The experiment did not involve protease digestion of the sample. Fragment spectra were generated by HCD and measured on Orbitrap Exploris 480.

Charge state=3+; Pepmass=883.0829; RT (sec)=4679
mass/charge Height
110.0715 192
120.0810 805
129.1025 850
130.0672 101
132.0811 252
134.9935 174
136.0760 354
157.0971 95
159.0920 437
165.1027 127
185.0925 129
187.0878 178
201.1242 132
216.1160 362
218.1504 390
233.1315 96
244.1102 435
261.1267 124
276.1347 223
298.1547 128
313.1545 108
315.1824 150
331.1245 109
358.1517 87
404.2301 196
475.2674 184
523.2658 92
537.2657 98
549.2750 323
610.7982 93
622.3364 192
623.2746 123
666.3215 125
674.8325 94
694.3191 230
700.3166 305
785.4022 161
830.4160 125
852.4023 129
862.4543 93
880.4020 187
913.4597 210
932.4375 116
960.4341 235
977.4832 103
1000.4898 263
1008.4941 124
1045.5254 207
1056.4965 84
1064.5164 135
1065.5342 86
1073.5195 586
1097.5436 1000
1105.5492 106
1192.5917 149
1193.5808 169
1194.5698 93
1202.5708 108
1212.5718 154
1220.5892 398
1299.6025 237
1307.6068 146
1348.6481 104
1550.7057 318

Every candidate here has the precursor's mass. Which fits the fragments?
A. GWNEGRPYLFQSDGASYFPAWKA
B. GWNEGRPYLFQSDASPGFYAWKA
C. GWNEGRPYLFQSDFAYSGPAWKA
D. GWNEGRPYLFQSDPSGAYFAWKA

Candidate D: GWNEGRPYLFQSDPSGAYFAWKA. Matched b and y ions by option: 19 for A, 20 for B, 19 for C and 23 for D.

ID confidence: 0.99
Annotated peaks:
218.15,y2
404.23,y3
475.27,y4
622.34,y5
785.40,y6
913.46,y8
1000.49,y9
1097.54,y10
549.28,y10^2+
1212.57,y11
1299.60,y12
1202.57,y21^2+
244.11,b2
358.15,b3
700.32,b6
960.43,b8
1073.52,b9
537.27,b9^2+
1220.59,b10
610.80,b10^2+
1348.65,b11
674.83,b11^2+
1550.71,b13
201.12,y2-NH3
1194.57,y11-H2O
1056.50,b9-NH3
216.12,a2
932.44,a8
1045.53,a9
1192.59,a10
157.10,PS-CO internal
185.09,PS internal
276.13,FQ internal
315.18,WK internal
331.12,QSD internal
120.08,immonium F
136.08,immonium Y
159.09,immonium W